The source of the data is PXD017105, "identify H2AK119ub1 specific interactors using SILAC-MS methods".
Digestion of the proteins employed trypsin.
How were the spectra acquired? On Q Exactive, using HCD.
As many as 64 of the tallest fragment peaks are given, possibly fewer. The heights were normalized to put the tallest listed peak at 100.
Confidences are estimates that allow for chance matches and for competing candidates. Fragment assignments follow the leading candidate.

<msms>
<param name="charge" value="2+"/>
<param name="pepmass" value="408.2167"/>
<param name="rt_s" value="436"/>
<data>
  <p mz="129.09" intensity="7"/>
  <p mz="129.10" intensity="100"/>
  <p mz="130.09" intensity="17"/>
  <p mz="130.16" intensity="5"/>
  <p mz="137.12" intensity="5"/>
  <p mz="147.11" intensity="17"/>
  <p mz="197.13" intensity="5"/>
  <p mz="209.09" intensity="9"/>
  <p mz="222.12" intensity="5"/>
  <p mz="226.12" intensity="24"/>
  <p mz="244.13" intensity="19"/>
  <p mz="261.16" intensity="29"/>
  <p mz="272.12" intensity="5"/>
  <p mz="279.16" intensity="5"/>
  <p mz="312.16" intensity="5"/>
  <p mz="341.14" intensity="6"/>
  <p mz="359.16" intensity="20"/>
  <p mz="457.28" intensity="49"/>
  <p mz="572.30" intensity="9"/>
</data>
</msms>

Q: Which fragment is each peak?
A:
147.11  y1
261.16  y2
457.28  y4
572.30  y5
244.13  b2
359.16  b3
129.10  y1-H2O
130.09  y1-NH3
226.12  b2-H2O
341.14  b3-H2O
197.13  int(PV)
312.16  int(DPV)

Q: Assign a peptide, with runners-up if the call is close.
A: {"DKDPVNK": 0.98}

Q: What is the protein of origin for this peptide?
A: Small ribosomal subunit protein eS25 (RPS25, P62851), residues 19 to 25.

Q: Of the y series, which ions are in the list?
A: y1, y2, y4 and y5.

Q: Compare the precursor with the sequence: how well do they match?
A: Taking 408.2165 as the calculated m/z, the error equals +0.4 ppm.

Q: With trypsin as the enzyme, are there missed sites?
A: 1 (after K2).